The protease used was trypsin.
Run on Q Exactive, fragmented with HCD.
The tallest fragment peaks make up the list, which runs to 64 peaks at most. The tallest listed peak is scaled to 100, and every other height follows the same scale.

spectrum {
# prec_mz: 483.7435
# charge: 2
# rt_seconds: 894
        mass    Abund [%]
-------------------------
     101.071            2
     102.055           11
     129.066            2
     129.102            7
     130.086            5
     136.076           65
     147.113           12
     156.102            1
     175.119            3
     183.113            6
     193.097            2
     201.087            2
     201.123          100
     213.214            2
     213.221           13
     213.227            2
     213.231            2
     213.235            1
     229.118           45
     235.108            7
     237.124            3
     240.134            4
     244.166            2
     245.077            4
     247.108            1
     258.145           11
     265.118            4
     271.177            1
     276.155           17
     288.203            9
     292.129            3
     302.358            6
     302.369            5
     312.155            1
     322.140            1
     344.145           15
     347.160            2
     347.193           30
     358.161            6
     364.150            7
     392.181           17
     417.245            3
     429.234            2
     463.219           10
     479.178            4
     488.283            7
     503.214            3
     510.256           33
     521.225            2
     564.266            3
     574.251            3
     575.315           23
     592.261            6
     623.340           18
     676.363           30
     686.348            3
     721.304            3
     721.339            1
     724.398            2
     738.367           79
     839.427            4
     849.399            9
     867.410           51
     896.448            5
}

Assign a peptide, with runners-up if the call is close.
#1 VEDIYAEK: 0.99

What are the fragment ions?
a2 201.123; y6 738.367; immonium Y 136.076; y7 867.410; b2 229.118; y4 510.256; y3 347.193; y5 623.340; y2 276.155; internal DIY 392.181; b3 344.145; y1 147.113; immonium E 102.055; y2-H2O 258.145; internal DIYA 463.219; y7-H2O 849.399; internal YA 235.108; internal YAE 364.150; y1-H2O 129.102; internal EDI 358.161; y1-NH3 130.086; internal ED 245.077; internal AE 201.087; internal EDIY 521.225; y6-NH3 721.339

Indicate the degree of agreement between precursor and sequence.
The deviation from the calculated m/z of 483.7426 is +1.9 ppm.

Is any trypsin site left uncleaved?
The peptide contains none.

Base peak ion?
It is a2 at m/z 201.123: the first 2 residues (VE), charge 1+, minus CO.